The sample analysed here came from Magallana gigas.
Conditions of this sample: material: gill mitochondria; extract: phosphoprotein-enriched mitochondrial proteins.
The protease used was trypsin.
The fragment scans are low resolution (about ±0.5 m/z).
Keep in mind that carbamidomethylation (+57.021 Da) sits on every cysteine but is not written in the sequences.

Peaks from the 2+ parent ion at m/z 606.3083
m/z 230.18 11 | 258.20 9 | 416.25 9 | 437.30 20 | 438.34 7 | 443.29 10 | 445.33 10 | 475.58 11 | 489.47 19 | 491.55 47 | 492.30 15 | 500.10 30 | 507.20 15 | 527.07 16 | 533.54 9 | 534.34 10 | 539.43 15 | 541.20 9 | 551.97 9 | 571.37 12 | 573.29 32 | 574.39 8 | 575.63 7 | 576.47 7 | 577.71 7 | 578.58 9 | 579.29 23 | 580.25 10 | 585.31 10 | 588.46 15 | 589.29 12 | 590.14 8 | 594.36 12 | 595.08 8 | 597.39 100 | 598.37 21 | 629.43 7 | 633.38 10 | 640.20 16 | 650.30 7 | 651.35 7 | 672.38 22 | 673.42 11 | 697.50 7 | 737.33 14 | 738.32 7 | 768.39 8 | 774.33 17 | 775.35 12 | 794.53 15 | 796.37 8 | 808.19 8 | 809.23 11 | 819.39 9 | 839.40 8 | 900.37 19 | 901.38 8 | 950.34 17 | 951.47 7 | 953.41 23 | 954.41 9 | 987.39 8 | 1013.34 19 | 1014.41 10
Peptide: VVIYSAYPHY
ID confidence: 0.99
PTMs: none | Elemental formula: C60H82N12O15 | Theoretical neutral mass: 1210.6023 Da | Share of listed intensity explained: 28% | Cleavages seen: 6 of 9 | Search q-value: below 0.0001 | Protein's organism: Magallana gigas | Residues whose order the peaks leave open: P8-Y10
Fragment assignments:
ion	m/z
y3+	416.25
y4+	579.29
y5+	650.30
y6+	737.33
y7+	900.37
y8+	1013.34
b6+	633.38
b7+	796.37
a7+	768.39
precursor-H2O++	597.39
y4+ M+1	580.25
y6+ M+1	738.32
y7+ M+1	901.38
y8+ M+1	1014.41